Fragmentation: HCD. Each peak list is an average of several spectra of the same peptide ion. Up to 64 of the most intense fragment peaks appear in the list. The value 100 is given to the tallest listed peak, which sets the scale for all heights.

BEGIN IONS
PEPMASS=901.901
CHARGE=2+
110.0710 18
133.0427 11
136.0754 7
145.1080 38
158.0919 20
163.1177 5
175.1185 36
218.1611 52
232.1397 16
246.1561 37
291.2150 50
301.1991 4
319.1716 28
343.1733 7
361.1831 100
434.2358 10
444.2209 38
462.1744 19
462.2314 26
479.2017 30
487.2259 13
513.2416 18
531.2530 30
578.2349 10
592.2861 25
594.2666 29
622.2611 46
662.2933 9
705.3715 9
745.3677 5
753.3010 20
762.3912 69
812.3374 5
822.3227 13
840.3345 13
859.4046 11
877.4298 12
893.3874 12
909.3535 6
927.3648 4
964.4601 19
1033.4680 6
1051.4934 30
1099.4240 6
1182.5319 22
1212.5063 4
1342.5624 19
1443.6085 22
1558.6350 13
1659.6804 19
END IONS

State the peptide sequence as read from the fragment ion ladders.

Taking the precursor at m/z 901.901 with its charge of 2+, we get a neutral mass of 1801.787 Da.

Starting from water plus a proton (19.018), the y series reads from the C-terminus:
y1 175.1185: +156.1007 = R
y2 232.1397: +57.0212 = G
y3 319.1716: +87.0319 = S
y 479.2017: +160.0301 = perhaps C + G (order unknown)
y 592.2861: +113.0844 = L/I
y 705.3715: +113.0854 = L/I
y 762.3912: +57.0197 = G
End of the y ladder to MH+: 1040.40 = an unresolved gap

b series | from N-terminus | start H+ (1.007):
b1 246.1561: +245.1488 = T with the terminal +144.10
b2 361.1831: +115.0270 = D
b3 462.2314: +101.0483 = T
b 622.2611: +160.0297 = perhaps C + G (order unknown)
b 753.3010: +131.0399 = M
b 840.3345: +87.0335 = S
b 927.3648: +87.0303 = S

Across the two ladders, b 927.3648 to the complement of y 762.3912: 114.05 = N

From these steps alone: (itraq4)-TDT<gap 160.0297>MSSNGLL<gap 160.0301>SGR. Any L could be I.

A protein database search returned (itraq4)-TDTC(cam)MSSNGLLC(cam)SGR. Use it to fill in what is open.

C(cam) weighs 160.031, for the gap of 160.0297.
C(cam) weighs 160.031, for the gap of 160.0301.
The peptide's calculated mass is 1801.788 Da.

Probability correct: 99%
Fragment ions: 361.1831 (b2), 762.3912 (y7), 218.1611 (a1), 622.2611 (b4), 444.2209 (b3-H2O), 145.1080 (intact tag), 246.1561 (b1), 175.1185 (y1), 479.2017 (y4), 594.2666 (a4), 319.1716 (y3), 462.2314 (b3), 592.2861 (y5), 158.0919 (y1-NH3), 753.3010 (b5), 462.1744 (y4-NH3), 232.1397 (y2), 822.3227 (b6-H2O), 840.3345 (b6), 893.3874 (p-NH3²⁺), 133.0427 (imm. C(cam)), 859.4046 (y8-NH3), 434.2358 (a3), 705.3715 (y6), 343.1733 (b2-H2O), 909.3535 (b7-H2O), 1033.4680 (y10-NH3), 745.3677 (y7-NH3), 812.3374 (a6), 927.3648 (b7)